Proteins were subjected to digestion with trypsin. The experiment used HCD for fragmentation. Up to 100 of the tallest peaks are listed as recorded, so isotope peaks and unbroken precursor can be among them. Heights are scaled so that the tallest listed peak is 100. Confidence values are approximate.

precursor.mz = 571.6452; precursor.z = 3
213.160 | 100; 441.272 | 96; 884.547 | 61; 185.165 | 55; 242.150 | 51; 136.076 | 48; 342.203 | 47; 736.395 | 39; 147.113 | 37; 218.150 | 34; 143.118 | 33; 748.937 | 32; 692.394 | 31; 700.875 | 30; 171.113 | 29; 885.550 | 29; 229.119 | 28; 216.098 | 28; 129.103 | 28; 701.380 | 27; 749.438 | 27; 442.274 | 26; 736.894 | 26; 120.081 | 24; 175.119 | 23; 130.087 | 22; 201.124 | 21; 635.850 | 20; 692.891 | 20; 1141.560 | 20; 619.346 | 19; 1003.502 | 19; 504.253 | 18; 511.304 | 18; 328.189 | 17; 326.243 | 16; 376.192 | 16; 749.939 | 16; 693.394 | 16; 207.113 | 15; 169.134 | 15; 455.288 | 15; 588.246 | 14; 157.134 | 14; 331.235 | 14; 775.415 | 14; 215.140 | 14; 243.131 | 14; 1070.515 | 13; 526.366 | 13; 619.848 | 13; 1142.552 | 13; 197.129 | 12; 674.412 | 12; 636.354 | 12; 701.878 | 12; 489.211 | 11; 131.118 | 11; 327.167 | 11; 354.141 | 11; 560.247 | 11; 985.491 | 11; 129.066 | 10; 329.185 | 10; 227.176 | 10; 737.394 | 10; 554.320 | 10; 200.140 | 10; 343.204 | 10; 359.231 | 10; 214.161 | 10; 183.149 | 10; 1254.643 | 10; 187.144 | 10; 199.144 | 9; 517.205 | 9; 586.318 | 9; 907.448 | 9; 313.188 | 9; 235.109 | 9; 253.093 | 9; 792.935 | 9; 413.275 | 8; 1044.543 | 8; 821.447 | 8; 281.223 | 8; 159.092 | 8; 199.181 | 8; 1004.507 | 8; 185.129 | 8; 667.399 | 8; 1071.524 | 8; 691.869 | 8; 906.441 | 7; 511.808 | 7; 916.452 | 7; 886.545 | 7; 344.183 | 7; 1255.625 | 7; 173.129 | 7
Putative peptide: AGLAYTDHPITLEIAK
How sure: near certain, 99%
Other candidates: n/a
Calculated monoisotopic mass: 1711.9145 Da | Intensity explained: 35% | Backbone bonds with an ion: 11 of 15 | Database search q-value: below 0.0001 | Observed mass: 1711.914 Da | Stretches of unproven order: T6-D7, P9-I10, T11-E13
Annotation:
ion	m/z
b2	129.066
y1-H2O	129.103
y1-NH3	130.087
immonium Y	136.076
y1	147.113
y2-H2O	200.140
y2-NH3	201.124
y2	218.150
b3	242.150
b4	313.188
y3	331.235
internal TLE	344.183
internal TDH	354.141
y9++	511.304
y9++ isotope	511.808
internal YTDH	517.205
internal PITLE	554.320
y11++	619.346
y11++ isotope	619.848
internal PITLEI	667.399
y6	674.412
y12-H2O++	691.869
y12++	700.875
y12++ isotope	701.380
y12++ 2nd isotope	701.878
y13++	736.395
y13++ isotope	736.894
y13++ 2nd isotope	737.394
y14++	792.935
y15++	821.447
y8	884.547
y8 isotope	885.550
y8 2nd isotope	886.545